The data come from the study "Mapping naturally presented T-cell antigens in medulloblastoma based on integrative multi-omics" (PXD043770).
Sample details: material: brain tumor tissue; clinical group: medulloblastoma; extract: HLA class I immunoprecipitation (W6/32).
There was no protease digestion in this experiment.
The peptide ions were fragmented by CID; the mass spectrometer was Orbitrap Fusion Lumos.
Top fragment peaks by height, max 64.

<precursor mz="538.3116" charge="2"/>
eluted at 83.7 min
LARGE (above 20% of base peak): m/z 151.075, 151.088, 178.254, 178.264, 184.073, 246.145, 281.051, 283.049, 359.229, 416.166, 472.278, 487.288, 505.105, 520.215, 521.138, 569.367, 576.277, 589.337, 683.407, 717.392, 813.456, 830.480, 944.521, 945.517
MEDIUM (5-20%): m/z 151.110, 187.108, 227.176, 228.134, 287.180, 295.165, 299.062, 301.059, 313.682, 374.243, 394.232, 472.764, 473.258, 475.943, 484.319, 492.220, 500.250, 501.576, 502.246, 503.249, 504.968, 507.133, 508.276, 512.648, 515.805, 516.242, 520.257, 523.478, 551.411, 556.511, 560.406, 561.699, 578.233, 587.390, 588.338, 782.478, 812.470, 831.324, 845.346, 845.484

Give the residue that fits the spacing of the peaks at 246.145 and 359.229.
Measured gap 113.084 versus residue mass 113.084: a match to leucine or isoleucine (L/I).

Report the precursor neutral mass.
1074.609 Da; that is (m/z − 1.00728) times 2.

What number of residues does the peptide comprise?
It contains 9 residues.

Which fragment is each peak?
246.145,y2 +NI
359.229,y3 +I
487.288,y4 +Q
588.338,y5 +T
227.176,b2 +IL
374.243,b3 +F
589.337,b5 +NT
717.392,b6 +Q
830.480,b7 +I
944.521,b8 +N
228.134,y2-18
812.470,b7-18
813.456,b7-17

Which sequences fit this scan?
1) ILFNTQINI: 0.99

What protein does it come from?
Protein ARV1 (ARV1, Q9H2C2), residues 91 to 99.

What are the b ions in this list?
b2, b3, b5, b6, b7 and b8.

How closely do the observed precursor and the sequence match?
The m/z should be 538.3109 in theory, so the error is +1.2 ppm.

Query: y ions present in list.
y2, y3, y4 and y5.